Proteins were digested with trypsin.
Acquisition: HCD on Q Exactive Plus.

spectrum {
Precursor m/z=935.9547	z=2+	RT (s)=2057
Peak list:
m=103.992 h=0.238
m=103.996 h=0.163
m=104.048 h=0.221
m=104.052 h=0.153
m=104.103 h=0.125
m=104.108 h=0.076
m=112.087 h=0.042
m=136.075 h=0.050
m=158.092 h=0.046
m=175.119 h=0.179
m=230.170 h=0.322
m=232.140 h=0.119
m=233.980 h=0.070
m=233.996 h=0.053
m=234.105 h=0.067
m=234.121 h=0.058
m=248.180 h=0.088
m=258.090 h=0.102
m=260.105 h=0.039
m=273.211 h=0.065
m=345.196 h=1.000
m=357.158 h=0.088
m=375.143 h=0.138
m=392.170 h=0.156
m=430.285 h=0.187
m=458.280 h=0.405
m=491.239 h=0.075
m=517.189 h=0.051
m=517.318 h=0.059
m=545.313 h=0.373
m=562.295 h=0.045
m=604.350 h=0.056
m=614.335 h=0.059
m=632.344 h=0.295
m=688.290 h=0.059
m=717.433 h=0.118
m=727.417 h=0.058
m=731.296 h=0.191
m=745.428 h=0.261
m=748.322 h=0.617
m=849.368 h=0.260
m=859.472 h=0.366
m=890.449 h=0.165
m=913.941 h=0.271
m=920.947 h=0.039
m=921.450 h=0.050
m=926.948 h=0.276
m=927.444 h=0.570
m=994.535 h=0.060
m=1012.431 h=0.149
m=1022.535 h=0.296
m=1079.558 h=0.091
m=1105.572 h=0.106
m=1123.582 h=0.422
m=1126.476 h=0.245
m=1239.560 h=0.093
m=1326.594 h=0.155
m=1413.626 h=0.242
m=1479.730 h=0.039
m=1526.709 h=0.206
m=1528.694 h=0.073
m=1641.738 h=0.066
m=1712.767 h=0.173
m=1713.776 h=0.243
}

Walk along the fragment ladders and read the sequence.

A precursor at m/z 935.9547 with charge 2+ means a neutral mass of 1869.895 Da.

The y ions, taken from the C-terminus, build up from water plus a proton (19.018):
y1 175.119: +156.101 = R
y2 232.140: +57.021 = G
y3 392.170: +160.030 = C(+57.02)
y4 491.239: +99.069 = V
y6 748.322: +257.083 = perhaps C(+57.02) + P, or E + Q (order unknown)
y7 849.368: +101.046 = T
y8 1012.431: +163.063 = Y
y9 1126.476: +114.045 = N
y10 1239.560: +113.084 = L/I
y11 1326.594: +87.034 = S
y12 1413.626: +87.032 = S
y13 1526.709: +113.083 = L/I
Remainder from the last y ion to MH+: 344.19 = D with the terminal +229.16

b ladder (N-terminus first), start = proton (1.007):
b1 345.196: +344.189 = D with the terminal +229.16
b2 458.280: +113.084 = L/I
b3 545.313: +87.033 = S
b4 632.344: +87.031 = S
b5 745.428: +113.084 = L/I
b6 859.472: +114.044 = N
b7 1022.535: +163.063 = Y
b8 1123.582: +101.047 = T
b? 1479.730: +356.148 = a stretch of undetermined residues
End of the b ladder to MH+ - H2O: 373.16 = a stretch of undetermined residues

Result: [TMT6plex]-DLSSLNYT[257.083]VC[Carbamidomethyl]GR, incomplete where a mass is shown. Mass does not tell L from I, so L stands for either.

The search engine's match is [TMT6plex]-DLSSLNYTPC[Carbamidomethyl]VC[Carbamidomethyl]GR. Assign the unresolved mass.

Gap 257.083 -> PC[Carbamidomethyl] (257.083)
The peptide's calculated mass is 1869.892 Da.

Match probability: 99%
Ion assignments: 112.09 = imm(R-NH3); 136.08 = imm(Y); 158.09 = y1-NH3; 175.12 = y1; 230.17 = cleaved tag; 232.14 = y2; 258.09 = int(PC[Carbamidomethyl]); 260.11 = int(C[Carbamidomethyl]V); 345.20 = b1; 357.16 = int(PC[Carbamidomethyl]V); 375.14 = y3-NH3; 392.17 = y3; 430.29 = a2; 458.28 = b2; 491.24 = y4; 517.19 = int(PC[Carbamidomethyl]VC[Carbamidomethyl]); 517.32 = a3; 545.31 = b3; 604.35 = a4; 614.34 = b4-H2O; 632.34 = b4; 717.43 = a5; 727.42 = b5-H2O; 731.30 = y6-NH3; 745.43 = b5; 748.32 = y6; 849.37 = y7; 859.47 = b6; 926.95 = p-H2O 2+; 927.44 = p-NH3 2+; 994.54 = a7; 1012.43 = y8; 1022.54 = b7; 1105.57 = b8-H2O; 1123.58 = b8; 1126.48 = y9; 1239.56 = y10; 1326.59 = y11; 1413.63 = y12; 1479.73 = b11; 1526.71 = y13